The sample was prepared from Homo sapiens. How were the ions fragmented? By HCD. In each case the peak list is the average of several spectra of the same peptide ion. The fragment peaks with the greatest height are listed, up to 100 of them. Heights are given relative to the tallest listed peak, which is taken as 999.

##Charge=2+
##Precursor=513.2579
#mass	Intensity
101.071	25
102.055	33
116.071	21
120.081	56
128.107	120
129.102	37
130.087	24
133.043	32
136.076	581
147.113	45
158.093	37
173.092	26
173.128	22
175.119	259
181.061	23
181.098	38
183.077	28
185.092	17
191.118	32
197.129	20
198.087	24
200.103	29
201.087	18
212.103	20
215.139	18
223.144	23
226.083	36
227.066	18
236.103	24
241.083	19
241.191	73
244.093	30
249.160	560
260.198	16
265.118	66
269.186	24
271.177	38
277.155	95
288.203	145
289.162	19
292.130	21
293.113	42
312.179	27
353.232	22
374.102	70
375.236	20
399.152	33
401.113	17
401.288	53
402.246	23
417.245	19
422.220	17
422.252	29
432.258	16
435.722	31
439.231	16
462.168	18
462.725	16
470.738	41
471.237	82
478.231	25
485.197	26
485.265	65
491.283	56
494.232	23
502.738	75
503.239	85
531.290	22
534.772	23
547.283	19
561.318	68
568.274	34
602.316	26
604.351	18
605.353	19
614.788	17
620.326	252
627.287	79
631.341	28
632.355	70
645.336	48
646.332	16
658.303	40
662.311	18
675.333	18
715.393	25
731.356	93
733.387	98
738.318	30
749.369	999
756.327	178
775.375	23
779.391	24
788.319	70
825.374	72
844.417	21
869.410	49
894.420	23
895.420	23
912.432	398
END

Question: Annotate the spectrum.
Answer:
  175.119 y1 +R
  288.203 y2 +L
  402.246 y3 +N
  620.326 y5 +M(ox)A
  749.369 y6 +E
  912.432 y7 +Y
  277.155 b2 +LY
  738.318 b6
  158.093 y1-NH3
  271.177 y2-NH3
  731.356 y6-H2O
  894.420 y7-H2O
  895.420 y7-NH3
  249.160 a2
  265.118 internal YE-CO
  293.113 internal YE
  462.168 internal EM(ox)AN
  102.055 immonium E
  136.076 immonium Y

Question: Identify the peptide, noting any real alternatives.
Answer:
1. LYEM(ox)ANLR: 99%

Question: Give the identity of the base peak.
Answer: Peak m/z 749.369 -> y6: the last 6 residues (EMANLR), charge 1+.